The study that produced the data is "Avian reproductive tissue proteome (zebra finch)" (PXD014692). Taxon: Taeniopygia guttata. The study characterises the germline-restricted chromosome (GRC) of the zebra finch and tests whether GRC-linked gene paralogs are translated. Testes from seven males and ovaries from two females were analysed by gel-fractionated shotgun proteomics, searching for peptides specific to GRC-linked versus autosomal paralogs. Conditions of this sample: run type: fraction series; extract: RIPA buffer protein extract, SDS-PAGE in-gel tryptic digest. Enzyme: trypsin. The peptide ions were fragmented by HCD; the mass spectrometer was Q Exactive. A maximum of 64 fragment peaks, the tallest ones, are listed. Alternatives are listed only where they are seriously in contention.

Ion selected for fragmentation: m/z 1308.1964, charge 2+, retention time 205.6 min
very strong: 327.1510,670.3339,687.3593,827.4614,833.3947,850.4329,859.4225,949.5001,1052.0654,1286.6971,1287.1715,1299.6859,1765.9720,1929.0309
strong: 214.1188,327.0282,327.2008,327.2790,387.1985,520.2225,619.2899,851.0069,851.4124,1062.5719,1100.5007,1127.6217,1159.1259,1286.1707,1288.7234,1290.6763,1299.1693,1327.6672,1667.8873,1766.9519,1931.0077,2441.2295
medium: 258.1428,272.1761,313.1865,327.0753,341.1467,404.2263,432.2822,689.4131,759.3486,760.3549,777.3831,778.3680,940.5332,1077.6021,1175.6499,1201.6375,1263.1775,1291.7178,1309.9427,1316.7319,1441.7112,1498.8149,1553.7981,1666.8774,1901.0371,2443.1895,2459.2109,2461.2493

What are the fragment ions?
214.12	b2
313.19	b3
387.20	y3-17
404.23	y3
670.33	y5-17
687.36	y5
833.39	y6-17
850.43	y6
949.50	y7
1052.07	y18^2
1062.57	y8
1100.50	b11
1175.65	y9
1201.64	y21^2
1288.72	y10
1299.17	parent-18^2
1299.69	parent-17^2
1327.67	b13
1553.80	b15
1666.88	b16
1765.97	b17
1901.04	a18
1929.03	b18
2441.23	b22

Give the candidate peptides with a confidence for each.
#1 VNVAEC[Carbamidomethyl]GGEALARLLIVYPWTQR (99%)

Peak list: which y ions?
y3, y5, y6, y7, y8, y9, y10, y18 and y21.

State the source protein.
Hemoglobin subunit beta (LOC100222646, A0A674HT86), residues 178 to 200; number of other genes with the same peptide: 2.

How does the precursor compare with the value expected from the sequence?
The calculated m/z equals 1308.1918; accordingly, the error equals +3.5 ppm.